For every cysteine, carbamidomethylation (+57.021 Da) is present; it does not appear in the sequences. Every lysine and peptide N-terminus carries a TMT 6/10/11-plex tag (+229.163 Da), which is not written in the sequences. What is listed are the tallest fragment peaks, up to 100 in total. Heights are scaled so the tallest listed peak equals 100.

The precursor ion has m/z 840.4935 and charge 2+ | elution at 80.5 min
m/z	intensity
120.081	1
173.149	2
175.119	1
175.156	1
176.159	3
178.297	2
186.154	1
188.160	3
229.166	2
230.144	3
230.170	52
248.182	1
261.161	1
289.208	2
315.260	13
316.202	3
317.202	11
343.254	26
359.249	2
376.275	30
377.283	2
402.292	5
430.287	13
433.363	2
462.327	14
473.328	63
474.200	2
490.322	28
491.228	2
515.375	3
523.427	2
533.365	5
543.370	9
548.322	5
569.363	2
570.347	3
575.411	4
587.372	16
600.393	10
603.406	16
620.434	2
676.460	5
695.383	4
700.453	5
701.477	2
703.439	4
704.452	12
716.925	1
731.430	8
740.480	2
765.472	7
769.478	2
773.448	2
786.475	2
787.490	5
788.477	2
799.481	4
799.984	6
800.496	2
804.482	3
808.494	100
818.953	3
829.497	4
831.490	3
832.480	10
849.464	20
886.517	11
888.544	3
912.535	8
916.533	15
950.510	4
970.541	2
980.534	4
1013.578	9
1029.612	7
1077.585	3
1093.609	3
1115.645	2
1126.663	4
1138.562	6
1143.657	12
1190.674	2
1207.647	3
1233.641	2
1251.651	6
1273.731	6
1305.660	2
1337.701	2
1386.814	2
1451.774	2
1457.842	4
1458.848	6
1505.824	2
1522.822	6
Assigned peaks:
m/z 376.275: y1
m/z 473.328: y2
m/z 587.372: y3
m/z 700.453: y4
m/z 829.497: y5
m/z 1077.585: y7
m/z 1190.674: y8
m/z 343.254: b1
m/z 490.322: b2
m/z 603.406: b3
m/z 704.452: b4
m/z 980.534: b6
m/z 1093.609: b7
m/z 1207.647: b8
m/z 359.249: y1-NH3
m/z 569.363: y3-H2O
m/z 570.347: y3-NH3
m/z 912.535: y6-CH4SO
m/z 1013.578: y7-CH4SO
m/z 1126.663: y8-CH4SO
m/z 1273.731: y9-CH4SO
m/z 787.490: b5-CH4SO
m/z 916.533: b6-CH4SO
m/z 1029.612: b7-CH4SO
m/z 1143.657: b8-CH4SO
m/z 315.260: a1
m/z 462.327: a2
m/z 575.411: a3
m/z 676.460: a4
m/z 808.494: p-CH4SO++
m/z 831.490: p-H2O++
m/z 120.081: imm(F)
m/z 230.170: cleaved tag
Best match: LFLTM(+15.99)EINPK (prob. 99%)
Formula: C72[13C]8H132N14[15N]2O20S; Cleavages seen: 9 of 9; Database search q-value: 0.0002; Order not fixed by the main ion series: none

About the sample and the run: Organisms in this study: Homo sapiens and Mus musculus. Recorded for this sample: method: TMT isobaric labelling, high pH reversed-phase fractionation, nanoLC-MS/MS DDA; fraction: fraction 7. The protein sample was treated with trypsin for digestion. The fragmentation method was HCD.